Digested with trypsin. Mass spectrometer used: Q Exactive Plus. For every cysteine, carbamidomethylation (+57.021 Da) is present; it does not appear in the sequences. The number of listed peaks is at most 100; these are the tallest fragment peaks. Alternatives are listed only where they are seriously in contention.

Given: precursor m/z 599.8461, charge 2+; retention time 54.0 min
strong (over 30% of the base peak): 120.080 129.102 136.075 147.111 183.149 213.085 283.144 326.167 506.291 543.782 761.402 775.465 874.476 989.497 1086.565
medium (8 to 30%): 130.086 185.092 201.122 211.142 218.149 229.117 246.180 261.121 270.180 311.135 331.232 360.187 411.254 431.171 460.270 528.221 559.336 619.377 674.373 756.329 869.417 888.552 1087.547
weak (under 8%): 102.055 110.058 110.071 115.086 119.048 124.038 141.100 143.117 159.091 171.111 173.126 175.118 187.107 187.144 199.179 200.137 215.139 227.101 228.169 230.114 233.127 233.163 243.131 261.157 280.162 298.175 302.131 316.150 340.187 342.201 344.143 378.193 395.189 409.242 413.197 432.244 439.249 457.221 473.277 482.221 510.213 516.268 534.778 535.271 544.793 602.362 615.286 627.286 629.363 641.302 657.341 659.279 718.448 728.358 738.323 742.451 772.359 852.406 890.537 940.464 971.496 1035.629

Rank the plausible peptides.
YFLGVLPYVK
Reliability: almost certain

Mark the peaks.
y1 +K at 147.111 | y2 +V at 246.180 | y3 +Y at 409.242 | y4 +P at 506.291 | y5 +L at 619.377 | y6 +V at 718.448 | y7 +G at 775.465 | y8 +L at 888.552 | y9 +F at 1035.629 | b2 +YF at 311.135 | y1-H2O at 129.102 | y1-NH3 at 130.086 | y2-H2O at 228.169 | a2 at 283.144 | int LGV at 270.180 | int PYV at 360.187 | imm F at 120.080 | imm Y at 136.075

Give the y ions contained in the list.
y1, y2, y3, y4, y5, y6, y7, y8 and y9.

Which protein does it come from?
Alkaline ceramidase (ACER, Q94IB9), residues 239 to 248.

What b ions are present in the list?
b2.

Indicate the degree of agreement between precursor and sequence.
The expected m/z is 599.8472, making the error -1.8 ppm.